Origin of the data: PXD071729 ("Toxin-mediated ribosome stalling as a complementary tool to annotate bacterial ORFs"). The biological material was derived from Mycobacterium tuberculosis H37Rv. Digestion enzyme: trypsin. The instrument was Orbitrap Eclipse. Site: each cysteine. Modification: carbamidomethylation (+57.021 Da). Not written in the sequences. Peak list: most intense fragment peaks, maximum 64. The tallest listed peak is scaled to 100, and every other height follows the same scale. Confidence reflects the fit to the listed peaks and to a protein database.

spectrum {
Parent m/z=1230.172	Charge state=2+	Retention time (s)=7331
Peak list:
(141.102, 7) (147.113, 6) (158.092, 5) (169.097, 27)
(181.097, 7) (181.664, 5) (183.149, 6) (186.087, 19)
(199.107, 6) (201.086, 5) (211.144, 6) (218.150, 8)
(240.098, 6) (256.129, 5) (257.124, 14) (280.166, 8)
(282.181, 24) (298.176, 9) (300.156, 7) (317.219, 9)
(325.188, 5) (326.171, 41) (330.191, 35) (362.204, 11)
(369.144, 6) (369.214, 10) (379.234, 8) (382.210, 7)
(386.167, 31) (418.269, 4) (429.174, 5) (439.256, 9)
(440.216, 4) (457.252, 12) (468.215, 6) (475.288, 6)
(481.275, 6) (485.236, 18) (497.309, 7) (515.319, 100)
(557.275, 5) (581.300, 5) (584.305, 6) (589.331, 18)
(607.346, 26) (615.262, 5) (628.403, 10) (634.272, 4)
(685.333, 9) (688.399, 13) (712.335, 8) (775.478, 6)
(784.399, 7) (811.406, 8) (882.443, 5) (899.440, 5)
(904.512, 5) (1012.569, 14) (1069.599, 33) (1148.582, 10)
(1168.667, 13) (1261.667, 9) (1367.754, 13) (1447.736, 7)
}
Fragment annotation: 147.113 y1; 362.204 y3; 475.288 y4; 589.331 y5; 688.399 y6; 1012.569 y9; 1069.599 y10; 1168.667 y11; 1367.754 y13; 169.097 b2; 282.181 b3; 379.234 b4; 607.346 b6; 141.102 a2; 256.129 PSA internal; 325.188 PQV internal; 326.171 PLD internal; 382.210 QVGP internal; 439.256 LPLD internal; 557.275 PSAMVA internal
Peptide candidates: {"PALPLDPSAMVAQVGPQVVNINTK": 0.99}
Mods: none; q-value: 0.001; From protein: Serine protease, putative (MT0133, L7N4F0); Precursor neutral mass: 2458.329 Da; Specificity: one end was not made by the enzyme